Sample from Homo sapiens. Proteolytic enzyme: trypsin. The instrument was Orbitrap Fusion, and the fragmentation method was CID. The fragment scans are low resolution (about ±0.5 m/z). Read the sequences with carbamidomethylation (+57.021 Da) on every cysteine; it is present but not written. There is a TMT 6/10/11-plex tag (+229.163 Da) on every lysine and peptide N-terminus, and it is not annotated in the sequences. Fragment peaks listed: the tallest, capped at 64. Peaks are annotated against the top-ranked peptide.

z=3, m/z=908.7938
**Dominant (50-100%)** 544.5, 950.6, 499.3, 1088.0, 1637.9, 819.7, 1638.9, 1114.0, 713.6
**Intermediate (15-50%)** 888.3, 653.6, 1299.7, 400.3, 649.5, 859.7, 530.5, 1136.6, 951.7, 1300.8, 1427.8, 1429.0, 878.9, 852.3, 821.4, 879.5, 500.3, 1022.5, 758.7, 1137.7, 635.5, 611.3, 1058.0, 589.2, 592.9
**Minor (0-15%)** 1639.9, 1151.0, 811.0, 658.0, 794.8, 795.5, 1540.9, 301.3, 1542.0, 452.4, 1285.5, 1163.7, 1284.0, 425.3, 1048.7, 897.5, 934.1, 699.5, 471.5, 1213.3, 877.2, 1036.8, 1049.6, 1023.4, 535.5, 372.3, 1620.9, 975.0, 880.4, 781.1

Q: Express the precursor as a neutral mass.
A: 2723.360 Da; that is (m/z − 1.00728) times 3.

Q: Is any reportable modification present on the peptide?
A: No.

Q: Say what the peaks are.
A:
b(1) 301.3
a(2) 372.3
b(2) 400.3
y(3) 425.3
a(3) 471.5
b(3) 499.3
b(3) isotope 500.3
b(9)-H2O^2 535.5
b(9)^2 544.5
b(10)^2 592.9
y(4) 611.3
b(5)-H2O or y(14)^3 635.5
b(11)^2 649.5
b(5) 653.6
b(12)^2 713.6
y(5) 758.7
y(12)^2 819.7
b(7) 821.4
b(14)^2 852.3
y(6) 859.7
y(13)^2 888.3
b(8) 950.6
b(8) isotope 951.7
b(16)-H2O^2 975.0
y(7) 1022.5
y(7) isotope 1023.4
y(16)^2 1036.8
b(17)-H2O^2 1048.7
b(17)^2 1058.0
y(18)^2 1114.0
y(8) 1136.6
y(8) isotope 1137.7
b(18)^2 1151.0
y(9) 1299.7
y(9) isotope 1300.8
y(10) 1427.8
y(10) isotope 1429.0
y(11) 1540.9
y(11) isotope 1542.0
y(12)-NH3 1620.9
y(12) 1637.9
y(12) isotope 1638.9

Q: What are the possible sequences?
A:
- AVVPGPAEHPLQYNYTFWYSR, probability 0.99

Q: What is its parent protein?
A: Eukaryotic translation initiation factor 4E type 2 (EIF4E2, O60573), residues 46 to 66.

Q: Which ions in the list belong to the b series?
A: b1, b2, b3, b5, b7, b8, b9, b10, b11, b12, b14, b17 and b18.